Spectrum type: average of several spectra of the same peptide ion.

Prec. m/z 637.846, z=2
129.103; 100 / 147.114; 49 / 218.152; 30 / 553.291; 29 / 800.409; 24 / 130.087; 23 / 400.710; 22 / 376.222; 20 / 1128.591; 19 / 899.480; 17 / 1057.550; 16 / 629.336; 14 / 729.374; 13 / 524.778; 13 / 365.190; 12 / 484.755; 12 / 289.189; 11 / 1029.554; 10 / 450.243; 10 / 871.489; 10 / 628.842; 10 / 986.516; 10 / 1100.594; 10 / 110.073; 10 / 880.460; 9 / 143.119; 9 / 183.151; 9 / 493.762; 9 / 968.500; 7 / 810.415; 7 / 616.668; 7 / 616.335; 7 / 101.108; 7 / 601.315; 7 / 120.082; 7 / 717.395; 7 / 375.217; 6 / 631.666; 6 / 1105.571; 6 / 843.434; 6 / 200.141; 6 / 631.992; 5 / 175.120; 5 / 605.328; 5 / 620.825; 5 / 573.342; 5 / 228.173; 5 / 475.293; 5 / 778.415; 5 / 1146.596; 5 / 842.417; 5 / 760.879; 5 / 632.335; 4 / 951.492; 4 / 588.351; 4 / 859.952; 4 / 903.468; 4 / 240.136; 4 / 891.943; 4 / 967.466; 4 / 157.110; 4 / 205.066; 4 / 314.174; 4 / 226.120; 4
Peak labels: imm K (101.108), imm F (120.082), y1-H2O (129.103), y1-NH3 (130.087), y1 (147.114), y2-H2O (200.141), y2 (218.152), y3 (289.189), b6++ (365.190), b3 (375.217), y4 (376.222), b7++ (400.710), b8++ (450.243), y5 (475.293), b9-H2O++ (484.755), b9++ (493.762), b5 (601.315), prec-H2O++ (628.842), prec-NH3++ (629.336), b6 (729.374), b7 (800.409), a8 (871.489), b8 (899.480), b9-H2O (968.500), b9 (986.516), a10 (1029.554), b10 (1057.550), y11-H2O (1100.594), b11 (1128.591)
Call: RFAPEQAVSAAK, probability 99%
Monoisotopic mass: 1273.6779 Da; Backbone bonds with an ion: 8 of 11

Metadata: Derived from Escherichia coli. The spectra were recorded with HCD fragmentation.